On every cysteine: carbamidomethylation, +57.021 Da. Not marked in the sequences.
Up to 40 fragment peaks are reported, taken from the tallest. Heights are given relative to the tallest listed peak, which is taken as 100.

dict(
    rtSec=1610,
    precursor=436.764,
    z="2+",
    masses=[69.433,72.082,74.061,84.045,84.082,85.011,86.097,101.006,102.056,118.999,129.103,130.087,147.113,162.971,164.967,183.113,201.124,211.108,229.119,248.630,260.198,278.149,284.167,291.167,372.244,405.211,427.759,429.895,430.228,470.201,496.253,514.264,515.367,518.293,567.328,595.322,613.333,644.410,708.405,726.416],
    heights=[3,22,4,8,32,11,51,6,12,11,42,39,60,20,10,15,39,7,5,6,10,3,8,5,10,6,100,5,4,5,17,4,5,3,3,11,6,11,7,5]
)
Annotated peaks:
72.082,imm(V)
84.045,imm(E-H2O)
84.082,imm(K-NH3)
86.097,imm(L/I)
102.056,a1
129.103,y1-H2O
130.087,y1-NH3
147.113,y1
201.124,a2
211.108,b2-H2O
229.119,b2
248.630,b4-H2O++
260.198,y2
372.244,y6++
427.759,p-H2O++
496.253,b4-H2O
514.264,b4
515.367,y4
595.322,b5-H2O
613.333,b5
644.410,y5
708.405,b6-H2O
726.416,b6
Ranked matches:
  EVERVLK - 99%
Modifications: none; Elemental formula: C38H69N11O12; Calculated mass: 871.5127 Da; Explained intensity: 80%; Cleavages seen: 6 of 6; Measured neutral mass: 871.513 Da

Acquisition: Sample from Mus musculus. Conditions of this sample: material: primary hepatocytes; genotype: liver-specific Cluh knockout. Protease: trypsin. Spectra were acquired by HCD fragmentation; the instrument was Q Exactive.